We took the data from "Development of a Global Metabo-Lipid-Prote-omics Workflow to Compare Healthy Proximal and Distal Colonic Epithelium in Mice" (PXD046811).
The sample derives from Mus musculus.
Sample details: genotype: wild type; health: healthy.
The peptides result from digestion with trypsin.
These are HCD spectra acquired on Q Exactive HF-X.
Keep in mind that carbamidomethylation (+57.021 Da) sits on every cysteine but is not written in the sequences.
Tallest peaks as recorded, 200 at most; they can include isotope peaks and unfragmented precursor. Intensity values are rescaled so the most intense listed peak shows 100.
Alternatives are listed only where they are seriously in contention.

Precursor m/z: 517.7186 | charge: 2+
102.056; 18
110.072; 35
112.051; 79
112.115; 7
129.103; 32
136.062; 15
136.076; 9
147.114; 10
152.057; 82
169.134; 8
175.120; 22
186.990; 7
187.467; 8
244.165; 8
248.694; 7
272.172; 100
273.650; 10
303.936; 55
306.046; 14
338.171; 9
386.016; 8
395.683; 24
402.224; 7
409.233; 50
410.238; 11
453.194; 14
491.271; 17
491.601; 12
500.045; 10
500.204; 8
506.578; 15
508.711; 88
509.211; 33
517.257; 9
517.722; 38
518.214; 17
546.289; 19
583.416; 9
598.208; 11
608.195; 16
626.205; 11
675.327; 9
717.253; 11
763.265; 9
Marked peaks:
ion	m/z
y(1) +R	175.120
y(2) +P	272.172
y(3) +H	409.233
y(4) +H	546.289
y(4)²⁺	273.650
y(5) +E	675.327
y(5)²⁺	338.171
y(6)²⁺ +D	395.683
y(7)²⁺ +D	453.194
b(5)	626.205
b(6) +H	763.265
b(5)-H2O	608.195
a(1)	102.056
a(5)	598.208
precursor-H2O²⁺	508.711
precursor²⁺	517.722
immonium H	110.072
y(3) 13C	410.238
precursor-H2O²⁺ 13C	509.211
First choice: EDDEHHPR
ID confidence: high, 99%
Modified residues: none | Molecular formula: C41H59N15O17 | Theoretical neutral mass: 1033.4213 Da | Mass error: +1.3 ppm | Matched intensity: 53% | Bond coverage: 7 of 7 | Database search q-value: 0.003 | Taxon: Mus musculus | Peptide ends: one end was not made by the enzyme | Stretches of unproven order: none